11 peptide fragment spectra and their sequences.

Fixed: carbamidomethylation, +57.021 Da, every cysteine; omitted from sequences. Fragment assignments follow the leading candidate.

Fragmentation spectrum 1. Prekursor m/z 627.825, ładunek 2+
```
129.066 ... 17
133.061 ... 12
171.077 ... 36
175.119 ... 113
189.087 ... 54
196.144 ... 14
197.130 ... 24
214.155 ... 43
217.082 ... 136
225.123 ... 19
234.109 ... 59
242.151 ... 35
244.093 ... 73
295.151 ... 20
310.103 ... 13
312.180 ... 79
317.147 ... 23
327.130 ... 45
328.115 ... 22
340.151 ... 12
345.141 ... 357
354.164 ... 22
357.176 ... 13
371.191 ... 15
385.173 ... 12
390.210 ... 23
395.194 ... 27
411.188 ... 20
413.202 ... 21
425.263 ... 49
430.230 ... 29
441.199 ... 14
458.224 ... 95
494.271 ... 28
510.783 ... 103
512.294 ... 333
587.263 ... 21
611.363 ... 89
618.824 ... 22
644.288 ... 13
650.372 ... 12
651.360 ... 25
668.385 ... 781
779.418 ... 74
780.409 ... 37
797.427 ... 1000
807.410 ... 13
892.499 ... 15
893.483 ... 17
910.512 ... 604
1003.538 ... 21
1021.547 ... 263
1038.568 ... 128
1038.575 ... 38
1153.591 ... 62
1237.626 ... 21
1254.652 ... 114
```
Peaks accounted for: {"175.119": "y1 +R", "312.180": "y2 +H", "425.263": "y3 +L", "512.294": "y4 +S", "611.363": "y5 +V", "668.385": "y6 +G", "797.427": "y7 +E", "910.512": "y8 +L", "1038.568": "y9 +Q", "1153.591": "y10 +D", "217.082": "b2 +TD", "345.141": "b3 +Q", "458.224": "b4 +L", "587.263": "b5 +E", "644.288": "b6 +G", "295.151": "y2-NH3", "650.372": "y6-H2O", "651.360": "y6-NH3", "779.418": "y7-H2O", "390.210": "y7-H2O^2", "892.499": "y8-H2O", "893.483": "y8-NH3", "1021.547": "y9-NH3", "510.783": "y9-H2O^2", "327.130": "b3-H2O", "328.115": "b3-NH3", "441.199": "b4-NH3", "189.087": "a2", "317.147": "a3", "430.230": "a4", "618.824": "parent-H2O^2", "1254.652": "parent", "214.155": "int(QL-CO)", "242.151": "int(QL)", "244.093": "int(DQ)", "357.176": "int(DQL)", "371.191": "int(QLE)"}
Peptide call: TDQLEGVSLHR - very strong
Formula: C52H87N17O19; Matched intensity: 91%; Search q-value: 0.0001; Taxon: Trichoplusia ni

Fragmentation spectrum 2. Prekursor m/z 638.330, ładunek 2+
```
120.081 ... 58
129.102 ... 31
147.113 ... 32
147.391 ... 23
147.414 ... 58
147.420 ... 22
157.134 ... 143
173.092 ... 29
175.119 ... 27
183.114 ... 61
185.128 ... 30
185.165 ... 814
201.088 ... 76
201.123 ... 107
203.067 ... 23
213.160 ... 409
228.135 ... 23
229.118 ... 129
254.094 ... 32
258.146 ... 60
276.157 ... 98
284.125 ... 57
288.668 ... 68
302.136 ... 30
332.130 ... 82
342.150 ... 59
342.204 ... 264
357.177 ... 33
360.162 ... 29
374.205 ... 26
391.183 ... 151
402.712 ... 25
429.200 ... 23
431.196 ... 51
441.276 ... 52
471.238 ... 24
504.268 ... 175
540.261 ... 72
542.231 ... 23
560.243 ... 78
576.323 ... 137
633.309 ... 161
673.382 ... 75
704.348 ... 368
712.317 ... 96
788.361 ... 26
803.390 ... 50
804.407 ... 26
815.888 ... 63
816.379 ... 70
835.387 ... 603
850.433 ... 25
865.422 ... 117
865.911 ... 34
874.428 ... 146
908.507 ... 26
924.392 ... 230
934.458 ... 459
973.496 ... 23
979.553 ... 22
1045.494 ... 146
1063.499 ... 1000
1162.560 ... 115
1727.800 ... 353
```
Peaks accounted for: {"147.113": "y1 +K", "276.157": "y2 +E", "391.183": "y3 +D", "504.268": "y4 +L", "633.309": "y5 +E", "704.348": "y6 +A", "835.387": "y7 +M", "934.458": "y8 +V", "1063.499": "y9 +E", "1162.560": "y10 +V", "213.160": "b2 +LV", "342.204": "b3 +E", "441.276": "b4 +V", "129.102": "y1-H2O", "258.146": "y2-H2O", "1045.494": "y9-H2O", "185.165": "a2", "173.092": "int(AE-CO)", "201.088": "int(AE)", "201.123": "int(VE-CO)", "229.118": "int(VE)", "332.130": "int(MAE)", "342.150": "int(EVM-H2O)", "360.162": "int(EVM)", "429.200": "int(AELD)", "431.196": "int(EVMA)"}
Peptide call: LVEVMAELDEK - very strong
Formula: C55H94N12O20S; Matched intensity: 69%; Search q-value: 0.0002

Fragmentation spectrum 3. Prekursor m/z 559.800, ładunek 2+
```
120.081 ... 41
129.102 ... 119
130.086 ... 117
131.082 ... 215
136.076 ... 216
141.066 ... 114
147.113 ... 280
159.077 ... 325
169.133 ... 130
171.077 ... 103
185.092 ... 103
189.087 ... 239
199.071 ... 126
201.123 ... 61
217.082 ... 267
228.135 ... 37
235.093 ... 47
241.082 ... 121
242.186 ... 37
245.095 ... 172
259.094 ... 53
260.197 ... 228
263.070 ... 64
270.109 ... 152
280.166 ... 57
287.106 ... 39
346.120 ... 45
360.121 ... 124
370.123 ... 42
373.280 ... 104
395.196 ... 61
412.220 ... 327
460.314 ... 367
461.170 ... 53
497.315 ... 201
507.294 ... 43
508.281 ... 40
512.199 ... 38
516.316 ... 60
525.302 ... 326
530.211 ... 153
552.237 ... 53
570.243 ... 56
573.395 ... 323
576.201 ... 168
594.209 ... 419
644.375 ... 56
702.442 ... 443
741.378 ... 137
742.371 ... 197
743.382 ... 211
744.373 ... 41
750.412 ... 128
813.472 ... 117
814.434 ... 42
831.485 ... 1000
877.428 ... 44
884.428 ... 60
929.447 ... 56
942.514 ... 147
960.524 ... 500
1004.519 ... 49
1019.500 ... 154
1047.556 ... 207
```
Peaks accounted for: {"147.113": "y1 +K", "260.197": "y2 +I", "373.280": "y3 +L", "460.314": "y4 +S", "573.395": "y5 +L", "702.442": "y6 +E", "831.485": "y7 +E", "960.524": "y8 +E", "1047.556": "y9 +S", "159.077": "b2 +AS", "129.102": "y1-H2O", "130.086": "y1-NH3", "242.186": "y2-H2O", "813.472": "y7-H2O", "942.514": "y8-H2O", "141.066": "b2-H2O", "270.109": "b3-H2O", "131.082": "a2", "189.087": "int(SE-CO)", "199.071": "int(SE-H2O)", "201.123": "int(LS)", "217.082": "int(SE)", "241.082": "int(EE-H2O)", "259.094": "int(EE)"}
Peptide call: ASEEELSLIK - very strong
Formula: C48H83N11O19; Matched intensity: 56%; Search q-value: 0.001

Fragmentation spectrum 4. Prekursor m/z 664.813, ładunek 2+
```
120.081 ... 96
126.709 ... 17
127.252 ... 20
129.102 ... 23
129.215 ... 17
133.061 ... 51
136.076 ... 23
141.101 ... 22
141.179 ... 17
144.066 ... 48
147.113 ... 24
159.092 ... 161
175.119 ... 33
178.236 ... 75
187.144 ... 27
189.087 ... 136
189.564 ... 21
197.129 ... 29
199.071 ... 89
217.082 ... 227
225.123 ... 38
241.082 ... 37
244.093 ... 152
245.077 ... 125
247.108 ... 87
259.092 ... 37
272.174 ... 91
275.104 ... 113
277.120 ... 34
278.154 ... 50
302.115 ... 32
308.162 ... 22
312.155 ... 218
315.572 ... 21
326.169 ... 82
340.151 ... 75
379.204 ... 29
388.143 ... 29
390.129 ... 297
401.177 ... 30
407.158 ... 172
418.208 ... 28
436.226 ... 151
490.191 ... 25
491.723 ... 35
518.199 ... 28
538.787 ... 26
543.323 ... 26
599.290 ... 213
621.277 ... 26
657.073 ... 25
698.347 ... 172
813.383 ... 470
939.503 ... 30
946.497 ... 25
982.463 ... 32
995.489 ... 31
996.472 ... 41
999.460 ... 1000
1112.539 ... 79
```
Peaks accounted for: {"147.113": "y1 +K", "278.154": "y2 +M", "379.204": "y3 +T", "436.226": "y4 +G", "599.290": "y5 +Y", "698.347": "y6 +V", "813.383": "y7 +D", "999.460": "y8 +W", "1112.539": "y9 +I", "217.082": "b2 +DT", "129.102": "y1-H2O", "418.208": "y4-H2O", "491.723": "y8-NH3^2", "199.071": "b2-H2O", "312.155": "b3-H2O", "189.087": "a2", "302.115": "int(WD)", "136.076": "immonium Y", "159.092": "immonium W"}
Peptide call: DTIWDVYGTMK - very strong
Formula: C60H89N13O19S; Matched intensity: 59%; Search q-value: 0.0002; Taxon: Trichoplusia ni

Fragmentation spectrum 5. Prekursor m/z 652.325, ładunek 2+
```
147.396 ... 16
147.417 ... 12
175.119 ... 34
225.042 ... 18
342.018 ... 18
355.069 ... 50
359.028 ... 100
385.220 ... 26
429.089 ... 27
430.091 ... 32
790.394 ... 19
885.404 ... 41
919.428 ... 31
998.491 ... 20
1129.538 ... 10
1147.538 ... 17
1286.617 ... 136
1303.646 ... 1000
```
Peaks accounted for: {"175.119": "y1 +R", "790.394": "y7", "919.428": "y8 +E", "1147.538": "y10 +ID", "385.220": "b3 +RID", "885.404": "b8", "998.491": "b9 +L", "1129.538": "b10 +M", "1303.646": "parent"}
Peptide call: RIDENAGELMR - strong
Formula: C52H90N18O19S; Matched intensity: 75%; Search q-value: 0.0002

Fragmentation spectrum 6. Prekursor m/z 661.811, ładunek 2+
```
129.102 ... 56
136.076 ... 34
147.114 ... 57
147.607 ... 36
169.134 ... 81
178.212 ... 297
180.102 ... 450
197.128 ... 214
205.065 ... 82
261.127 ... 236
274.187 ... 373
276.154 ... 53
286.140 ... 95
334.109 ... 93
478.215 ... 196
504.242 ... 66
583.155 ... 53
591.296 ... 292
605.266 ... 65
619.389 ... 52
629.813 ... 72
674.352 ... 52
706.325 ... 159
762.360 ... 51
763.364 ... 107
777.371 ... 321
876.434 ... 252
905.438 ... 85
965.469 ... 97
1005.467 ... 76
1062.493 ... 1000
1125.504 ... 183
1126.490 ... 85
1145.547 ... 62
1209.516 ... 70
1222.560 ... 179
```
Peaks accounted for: {"147.114": "y1 +K", "276.154": "y2 +E", "478.215": "y4 +SD", "591.296": "y5 +L", "706.325": "y6 +D", "777.371": "y7 +A", "876.434": "y8 +V", "1005.467": "y9 +E", "1062.493": "y10 +G", "1209.516": "y11 +M(ox)", "605.266": "y11^2", "261.127": "b2 +IM(ox)", "129.102": "y1-H2O", "197.128": "b2-CH4SO", "629.813": "parent-CH4SO^2", "205.065": "int(M(ox)G)", "286.140": "int(GEV)", "334.109": "int(M(ox)GE)"}
Peptide call: IM(ox)GEVADLSDEK - very strong
Formula: C54H91N13O23S; Matched intensity: 59%; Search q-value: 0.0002; Taxon: Trichoplusia ni

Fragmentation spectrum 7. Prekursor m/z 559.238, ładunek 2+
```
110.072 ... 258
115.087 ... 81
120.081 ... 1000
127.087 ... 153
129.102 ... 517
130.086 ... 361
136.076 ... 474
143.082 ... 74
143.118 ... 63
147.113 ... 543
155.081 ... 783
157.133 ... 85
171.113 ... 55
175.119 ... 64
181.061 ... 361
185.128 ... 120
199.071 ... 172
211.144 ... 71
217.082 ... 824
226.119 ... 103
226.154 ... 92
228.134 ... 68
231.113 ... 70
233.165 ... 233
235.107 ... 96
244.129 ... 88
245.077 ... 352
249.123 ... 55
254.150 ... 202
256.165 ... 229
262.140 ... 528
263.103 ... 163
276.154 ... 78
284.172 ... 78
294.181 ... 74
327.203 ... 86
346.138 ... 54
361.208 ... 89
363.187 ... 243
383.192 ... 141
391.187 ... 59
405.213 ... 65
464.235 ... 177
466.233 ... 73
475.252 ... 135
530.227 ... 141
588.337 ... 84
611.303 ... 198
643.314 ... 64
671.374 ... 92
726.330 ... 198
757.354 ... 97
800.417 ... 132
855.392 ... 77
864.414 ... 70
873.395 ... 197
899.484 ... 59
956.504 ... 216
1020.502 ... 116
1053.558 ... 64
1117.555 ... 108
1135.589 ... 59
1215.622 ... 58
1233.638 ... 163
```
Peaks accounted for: {"147.113": "y1 +K", "262.140": "y2 +D", "363.187": "y3 +T", "464.235": "y4 +T", "611.303": "y5 +F", "726.330": "y6 +D", "873.395": "y7 +F", "245.077": "b2 +DE", "129.102": "y1-H2O", "130.086": "y1-NH3", "244.129": "y2-H2O", "855.392": "y7-H2O", "217.082": "a2", "231.113": "int(FT-H2O)", "235.107": "int(FD-CO)", "249.123": "int(FT)", "263.103": "int(FD)", "120.081": "immonium F"}
Peptide call: DEFDFTTDK - very strong
Formula: C49H68N10O20; Matched intensity: 48%; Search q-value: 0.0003

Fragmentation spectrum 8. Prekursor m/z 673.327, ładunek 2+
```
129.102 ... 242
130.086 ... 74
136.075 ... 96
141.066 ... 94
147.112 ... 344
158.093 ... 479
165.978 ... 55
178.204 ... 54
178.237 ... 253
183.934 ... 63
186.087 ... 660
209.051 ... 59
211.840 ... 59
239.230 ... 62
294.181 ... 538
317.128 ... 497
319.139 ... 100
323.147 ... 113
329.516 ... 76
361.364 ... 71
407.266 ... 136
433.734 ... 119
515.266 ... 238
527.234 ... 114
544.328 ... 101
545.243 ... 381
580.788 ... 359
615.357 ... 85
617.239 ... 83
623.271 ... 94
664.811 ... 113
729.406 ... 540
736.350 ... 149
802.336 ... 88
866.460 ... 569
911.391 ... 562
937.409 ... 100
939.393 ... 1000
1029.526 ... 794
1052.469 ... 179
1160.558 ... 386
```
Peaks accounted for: {"147.112": "y1 +K", "294.181": "y2 +F", "407.266": "y3 +L", "544.328": "y4 +H", "615.357": "y5 +A", "729.406": "y6 +N", "866.460": "y7 +H", "433.734": "y7^2", "1029.526": "y8 +Y", "515.266": "y8^2", "1160.558": "y9 +M", "580.788": "y9^2", "186.087": "b2 +NA", "317.128": "b3 +M", "617.239": "b5 +YH", "802.336": "b7 +NA", "939.393": "b8 +H", "1052.469": "b9 +L", "129.102": "y1-H2O", "130.086": "y1-NH3", "158.093": "a2", "911.391": "a8", "664.811": "parent-NH3^2", "323.147": "int(HNA)", "136.075": "immonium Y"}
Peptide call: NAMYHNAHLFK - very strong
Formula: C61H88N18O15S; Matched intensity: 82%; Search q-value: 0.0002; Taxon: Trichoplusia ni

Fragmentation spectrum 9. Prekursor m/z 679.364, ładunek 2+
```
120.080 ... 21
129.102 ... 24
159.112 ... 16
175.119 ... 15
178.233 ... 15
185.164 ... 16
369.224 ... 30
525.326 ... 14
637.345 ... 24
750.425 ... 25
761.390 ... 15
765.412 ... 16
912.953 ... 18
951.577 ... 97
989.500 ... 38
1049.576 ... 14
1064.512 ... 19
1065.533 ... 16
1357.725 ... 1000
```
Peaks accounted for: {"175.119": "y1 +R", "369.224": "y3 +PP", "525.326": "y4 +R", "951.577": "y8", "989.500": "b9", "637.345": "y5-NH3", "750.425": "y6-NH3", "1049.576": "y9-NH3", "1357.725": "parent", "120.080": "immonium F"}
Peptide call: SGFDALLERPPR - strong
Formula: C60H96N18O18; Matched intensity: 89%; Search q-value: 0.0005; Taxon: Trichoplusia ni

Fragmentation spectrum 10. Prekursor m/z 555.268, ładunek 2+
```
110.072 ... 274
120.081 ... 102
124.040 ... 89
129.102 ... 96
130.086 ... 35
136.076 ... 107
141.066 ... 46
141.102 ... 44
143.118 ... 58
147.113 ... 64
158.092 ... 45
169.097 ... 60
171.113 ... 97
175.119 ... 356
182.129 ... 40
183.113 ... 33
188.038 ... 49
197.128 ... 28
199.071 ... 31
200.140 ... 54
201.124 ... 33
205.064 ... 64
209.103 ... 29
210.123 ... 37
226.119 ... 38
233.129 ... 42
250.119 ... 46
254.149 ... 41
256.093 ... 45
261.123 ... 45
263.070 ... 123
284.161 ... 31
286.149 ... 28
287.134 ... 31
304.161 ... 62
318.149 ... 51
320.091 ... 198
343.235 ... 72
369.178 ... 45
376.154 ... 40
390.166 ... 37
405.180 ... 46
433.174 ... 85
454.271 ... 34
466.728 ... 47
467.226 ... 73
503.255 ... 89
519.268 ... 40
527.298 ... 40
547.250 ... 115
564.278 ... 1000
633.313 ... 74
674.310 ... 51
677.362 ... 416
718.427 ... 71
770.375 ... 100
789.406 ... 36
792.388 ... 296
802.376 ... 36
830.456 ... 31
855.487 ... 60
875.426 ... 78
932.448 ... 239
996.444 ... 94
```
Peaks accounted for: {"175.119": "y1 +R", "304.161": "y2 +E", "467.226": "y3 +Y", "564.278": "y4 +P", "677.362": "y5 +L", "792.388": "y6 +D", "996.444": "y8 +GM(ox)", "171.113": "b2 +LG", "318.149": "b3 +M(ox)", "433.174": "b4 +D", "158.092": "y1-NH3", "286.149": "y2-H2O", "287.134": "y2-NH3", "547.250": "y4-NH3", "875.426": "y7-CH4SO", "932.448": "y8-CH4SO", "254.149": "b3-CH4SO", "369.178": "b4-CH4SO", "143.118": "a2", "405.180": "a4", "205.064": "int(GM(ox))", "233.129": "int(PY-CO)", "261.123": "int(PY)", "263.070": "int(M(ox)D)", "320.091": "int(GM(ox)D)", "376.154": "int(M(ox)DL)", "390.166": "int(PYE)", "136.076": "immonium Y"}
Peptide call: LGM(ox)DLPYER - very strong
Formula: C48H76N12O16S; Matched intensity: 65%; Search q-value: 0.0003

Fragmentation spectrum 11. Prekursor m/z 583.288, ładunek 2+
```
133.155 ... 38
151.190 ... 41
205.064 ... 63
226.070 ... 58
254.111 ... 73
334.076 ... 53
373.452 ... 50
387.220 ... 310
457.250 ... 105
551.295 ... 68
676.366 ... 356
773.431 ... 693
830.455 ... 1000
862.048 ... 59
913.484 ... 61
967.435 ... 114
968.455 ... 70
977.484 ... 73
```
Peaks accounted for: {"676.366": "y5", "773.431": "y6 +P", "387.220": "y6^2", "830.455": "y7 +G", "977.484": "y8 +M(ox)", "913.484": "y8-CH4SO", "205.064": "int(M(ox)G)"}
Peptide call: STM(ox)GPPQRLY - strong
Formula: C50H80N14O16S; Matched intensity: 78%; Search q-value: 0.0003

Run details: Organisms in this study: Spodoptera frugiperda and Trichoplusia ni. The digest was prepared with trypsin. Note that fragments of known charge are reported as if singly charged.